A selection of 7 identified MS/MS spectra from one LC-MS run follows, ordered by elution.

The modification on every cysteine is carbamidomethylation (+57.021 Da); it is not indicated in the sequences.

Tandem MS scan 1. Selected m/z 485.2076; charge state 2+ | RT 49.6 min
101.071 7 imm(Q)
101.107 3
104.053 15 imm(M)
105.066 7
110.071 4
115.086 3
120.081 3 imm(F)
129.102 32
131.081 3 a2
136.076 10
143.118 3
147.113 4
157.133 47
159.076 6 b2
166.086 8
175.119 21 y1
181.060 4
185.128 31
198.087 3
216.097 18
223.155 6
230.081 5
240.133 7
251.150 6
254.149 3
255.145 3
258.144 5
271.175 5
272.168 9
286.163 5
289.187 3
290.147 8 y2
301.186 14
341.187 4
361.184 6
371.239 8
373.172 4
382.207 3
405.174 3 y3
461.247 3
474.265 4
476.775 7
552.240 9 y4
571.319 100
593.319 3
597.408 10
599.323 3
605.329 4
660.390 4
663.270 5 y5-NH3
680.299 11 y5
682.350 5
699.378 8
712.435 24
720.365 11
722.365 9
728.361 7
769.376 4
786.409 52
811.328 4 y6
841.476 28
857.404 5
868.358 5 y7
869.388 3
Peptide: TGMQFDDR (90%)
Formula: C39H60N12O15S
Explained intensity: 15%
Bonds covered: 7 of 7
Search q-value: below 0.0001
Likely also present: KEDLLVPR (2+), giving b2 258.14, y3 371.24, b3 373.17, y5 597.41, y6 712.44, y7 841.48

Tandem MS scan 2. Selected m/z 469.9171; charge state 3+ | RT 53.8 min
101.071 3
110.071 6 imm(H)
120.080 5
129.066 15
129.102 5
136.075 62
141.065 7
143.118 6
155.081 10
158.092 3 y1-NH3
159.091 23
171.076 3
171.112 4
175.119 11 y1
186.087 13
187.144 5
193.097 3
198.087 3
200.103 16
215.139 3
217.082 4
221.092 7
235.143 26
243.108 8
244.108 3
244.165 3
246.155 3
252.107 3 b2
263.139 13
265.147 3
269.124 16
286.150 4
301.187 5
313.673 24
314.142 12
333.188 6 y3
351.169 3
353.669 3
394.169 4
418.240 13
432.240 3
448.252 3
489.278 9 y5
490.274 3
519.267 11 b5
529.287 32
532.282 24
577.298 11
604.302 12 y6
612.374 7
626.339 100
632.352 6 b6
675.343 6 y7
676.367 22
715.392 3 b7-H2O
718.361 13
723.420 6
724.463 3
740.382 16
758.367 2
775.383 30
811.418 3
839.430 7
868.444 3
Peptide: HNGPLLTADGVGTR (90%)
Formula: C59H98N20O20
Explained intensity: 11%
Bonds covered: 8 of 13
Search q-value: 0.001
Likely also present: AGANPPWAR (2+), giving b2 129.07, b3 200.10, y2 246.16, y4 529.29, y5 626.34, y6 740.38, y7 811.42, y8 868.44

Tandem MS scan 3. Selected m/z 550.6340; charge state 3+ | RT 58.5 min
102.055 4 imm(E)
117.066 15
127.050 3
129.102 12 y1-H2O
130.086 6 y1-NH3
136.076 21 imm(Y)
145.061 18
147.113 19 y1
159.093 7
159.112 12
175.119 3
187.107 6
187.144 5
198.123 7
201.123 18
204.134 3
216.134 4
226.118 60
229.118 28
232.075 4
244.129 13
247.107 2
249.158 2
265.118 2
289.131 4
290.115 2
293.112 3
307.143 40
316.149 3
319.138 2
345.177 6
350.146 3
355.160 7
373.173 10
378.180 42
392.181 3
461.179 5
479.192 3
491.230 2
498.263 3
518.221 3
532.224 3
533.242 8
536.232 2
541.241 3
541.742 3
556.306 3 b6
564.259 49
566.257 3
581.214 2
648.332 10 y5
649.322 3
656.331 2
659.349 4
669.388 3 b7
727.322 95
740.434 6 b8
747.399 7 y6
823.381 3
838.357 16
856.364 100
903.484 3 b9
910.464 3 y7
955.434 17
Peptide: KAIDAGLAYVTEDRK (90%)
Formula: C72H120N20O24
Explained intensity: 13%
Bonds covered: 6 of 14
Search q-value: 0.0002
Likely also present: GSVEYWACK (2+), giving b2 145.06, b3 244.13, y2 307.14, b4 373.17, y3 378.18, b5 536.23, y4 564.26, y5 727.32, y6 856.36, y7 955.43

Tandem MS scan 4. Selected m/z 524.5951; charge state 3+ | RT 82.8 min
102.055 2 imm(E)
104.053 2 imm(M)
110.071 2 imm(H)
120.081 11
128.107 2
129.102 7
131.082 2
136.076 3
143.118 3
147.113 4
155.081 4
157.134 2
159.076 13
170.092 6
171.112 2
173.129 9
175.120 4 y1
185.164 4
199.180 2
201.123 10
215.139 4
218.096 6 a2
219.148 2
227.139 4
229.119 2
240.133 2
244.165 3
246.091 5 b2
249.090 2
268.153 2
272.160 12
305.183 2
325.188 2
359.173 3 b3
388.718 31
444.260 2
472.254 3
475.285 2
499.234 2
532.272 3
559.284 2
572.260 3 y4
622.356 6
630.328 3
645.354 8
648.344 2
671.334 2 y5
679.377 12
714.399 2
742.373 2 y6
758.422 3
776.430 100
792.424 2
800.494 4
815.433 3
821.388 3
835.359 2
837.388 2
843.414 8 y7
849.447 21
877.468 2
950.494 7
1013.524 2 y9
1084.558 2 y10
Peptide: NMIEAGITAVHEMR (90%)
Formula: C65H110N20O21S2
Explained intensity: 11%
Bonds covered: 9 of 13
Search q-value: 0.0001
Likely also present: TGIPGFGLSAK (2+), giving y1 147.11, b2 159.08, b3 272.16, y3 305.18, y5 475.29, y6 622.36, b7 630.33, y7 679.38, y8 776.43

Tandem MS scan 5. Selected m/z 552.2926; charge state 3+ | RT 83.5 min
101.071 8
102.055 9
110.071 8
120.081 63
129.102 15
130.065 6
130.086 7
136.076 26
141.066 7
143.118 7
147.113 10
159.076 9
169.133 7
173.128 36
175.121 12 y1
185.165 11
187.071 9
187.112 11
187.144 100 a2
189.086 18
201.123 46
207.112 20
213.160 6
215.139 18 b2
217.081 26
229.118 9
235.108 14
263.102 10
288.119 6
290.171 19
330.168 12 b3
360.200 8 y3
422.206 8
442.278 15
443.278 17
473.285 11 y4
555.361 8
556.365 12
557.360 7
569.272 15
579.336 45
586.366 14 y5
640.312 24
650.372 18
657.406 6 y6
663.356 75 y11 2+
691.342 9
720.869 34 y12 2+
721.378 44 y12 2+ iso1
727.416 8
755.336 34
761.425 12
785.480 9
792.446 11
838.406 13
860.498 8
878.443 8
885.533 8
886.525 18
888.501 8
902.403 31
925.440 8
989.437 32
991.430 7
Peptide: TIDPDRNWALLANR (99%)
Formula: C72H115N23O22
Explained intensity: 29%
Bonds covered: 7 of 13
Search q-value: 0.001
Likely also present: LSFDAFM[Oxidation]QK (2+), giving y1 147.11, b2 201.12, y3 422.21, y5 640.31, y6 755.34, y8 989.44

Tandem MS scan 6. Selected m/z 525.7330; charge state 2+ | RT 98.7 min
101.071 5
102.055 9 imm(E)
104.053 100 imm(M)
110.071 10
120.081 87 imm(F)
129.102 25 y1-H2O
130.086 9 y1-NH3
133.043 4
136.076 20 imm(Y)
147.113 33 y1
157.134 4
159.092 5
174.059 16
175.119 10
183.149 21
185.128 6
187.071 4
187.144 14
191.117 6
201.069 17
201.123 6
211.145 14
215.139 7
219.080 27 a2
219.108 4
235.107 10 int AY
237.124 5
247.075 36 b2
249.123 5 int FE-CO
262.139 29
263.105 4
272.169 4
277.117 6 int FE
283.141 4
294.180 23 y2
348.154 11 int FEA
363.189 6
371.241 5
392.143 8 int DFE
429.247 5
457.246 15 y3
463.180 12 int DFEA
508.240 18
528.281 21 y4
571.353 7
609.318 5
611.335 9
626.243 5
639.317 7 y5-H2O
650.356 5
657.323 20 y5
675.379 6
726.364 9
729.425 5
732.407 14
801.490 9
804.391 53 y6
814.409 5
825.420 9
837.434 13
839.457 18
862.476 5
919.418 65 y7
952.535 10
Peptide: MDFEAYFK (99%)
Formula: C50H67N9O14S
Explained intensity: 62%
Bonds covered: 7 of 7
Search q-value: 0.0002

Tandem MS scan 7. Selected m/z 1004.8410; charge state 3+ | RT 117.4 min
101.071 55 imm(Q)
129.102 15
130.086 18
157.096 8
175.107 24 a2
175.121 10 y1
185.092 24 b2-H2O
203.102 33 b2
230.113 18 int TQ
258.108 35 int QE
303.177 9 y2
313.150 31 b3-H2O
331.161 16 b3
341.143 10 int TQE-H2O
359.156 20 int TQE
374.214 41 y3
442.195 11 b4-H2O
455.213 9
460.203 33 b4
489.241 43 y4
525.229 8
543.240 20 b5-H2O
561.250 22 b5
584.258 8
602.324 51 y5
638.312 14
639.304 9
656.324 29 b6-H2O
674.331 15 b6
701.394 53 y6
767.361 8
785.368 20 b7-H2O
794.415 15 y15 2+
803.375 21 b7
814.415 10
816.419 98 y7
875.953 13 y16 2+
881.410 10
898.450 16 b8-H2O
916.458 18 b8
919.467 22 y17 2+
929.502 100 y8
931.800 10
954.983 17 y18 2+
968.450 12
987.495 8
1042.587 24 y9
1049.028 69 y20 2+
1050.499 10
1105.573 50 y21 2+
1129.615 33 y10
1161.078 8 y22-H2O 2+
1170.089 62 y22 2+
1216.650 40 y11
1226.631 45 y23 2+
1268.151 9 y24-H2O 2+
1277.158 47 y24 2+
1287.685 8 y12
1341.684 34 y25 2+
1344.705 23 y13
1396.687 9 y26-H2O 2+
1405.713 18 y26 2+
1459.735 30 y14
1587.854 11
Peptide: TTQETLELSTASYKDGASSLLDVLDAQR (99%)
Formula: C127H210N34O50
Explained intensity: 90%
Bonds covered: 25 of 27
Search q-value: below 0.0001

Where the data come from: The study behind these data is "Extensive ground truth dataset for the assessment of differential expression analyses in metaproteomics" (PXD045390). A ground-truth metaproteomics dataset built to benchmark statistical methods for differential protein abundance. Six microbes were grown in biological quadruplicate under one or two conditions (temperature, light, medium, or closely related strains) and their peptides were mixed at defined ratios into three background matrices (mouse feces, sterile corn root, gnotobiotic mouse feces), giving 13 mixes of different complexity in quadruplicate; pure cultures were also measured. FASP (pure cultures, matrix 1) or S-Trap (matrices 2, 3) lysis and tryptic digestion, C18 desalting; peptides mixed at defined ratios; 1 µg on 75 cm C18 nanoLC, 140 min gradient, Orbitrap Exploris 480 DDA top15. enzyme=trypsin. Peptides were fragmented with HCD and the spectra were recorded on Orbitrap Exploris 480.